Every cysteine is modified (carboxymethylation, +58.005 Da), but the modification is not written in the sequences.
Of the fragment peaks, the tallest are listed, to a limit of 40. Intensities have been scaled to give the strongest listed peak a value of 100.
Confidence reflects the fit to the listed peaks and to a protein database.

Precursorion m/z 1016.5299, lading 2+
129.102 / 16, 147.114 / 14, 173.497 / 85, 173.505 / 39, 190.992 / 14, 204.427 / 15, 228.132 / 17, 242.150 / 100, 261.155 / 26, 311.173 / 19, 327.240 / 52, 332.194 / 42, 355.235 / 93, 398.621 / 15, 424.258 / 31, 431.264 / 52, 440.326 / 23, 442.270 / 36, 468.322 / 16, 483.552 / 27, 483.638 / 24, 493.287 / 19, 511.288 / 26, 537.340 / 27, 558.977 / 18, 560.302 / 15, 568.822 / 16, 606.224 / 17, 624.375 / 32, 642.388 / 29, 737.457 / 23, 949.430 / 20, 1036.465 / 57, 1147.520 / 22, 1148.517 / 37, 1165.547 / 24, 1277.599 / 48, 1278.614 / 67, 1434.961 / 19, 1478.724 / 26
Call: GAIILSSLLQSCDLEVANK, probability 90%
Theoretical neutral mass: 2031.0558 Da
Matched intensity: 56%
Cleavages seen: 12 of 18
Protein: Pumilio homolog 3 (PUM3, Q15397)
Protein positions: 599-617
Organism: Homo sapiens
Observed mass: 2031.045 Da
Explained peaks: 147.114 y(1), 261.155 y(2), 332.194 y(3), 431.264 y(4), 560.302 y(5), 949.430 y(8), 1036.465 y(9), 1277.599 y(11), 242.150 b(3), 355.235 b(4), 468.322 b(5), 642.388 b(7), 129.102 y(1)-H2O, 537.340 b(6)-H2O, 624.375 b(7)-H2O, 737.457 b(8)-H2O, 327.240 a(4), 440.326 a(5), 442.270 internal SLLQ

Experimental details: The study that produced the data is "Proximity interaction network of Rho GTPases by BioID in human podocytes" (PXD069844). The sample was sourced from Homo sapiens. Recorded for this sample: material: immortalized podocytes, streptavidin pulldown. Protease used: trypsin. The peptides were measured on Orbitrap Fusion.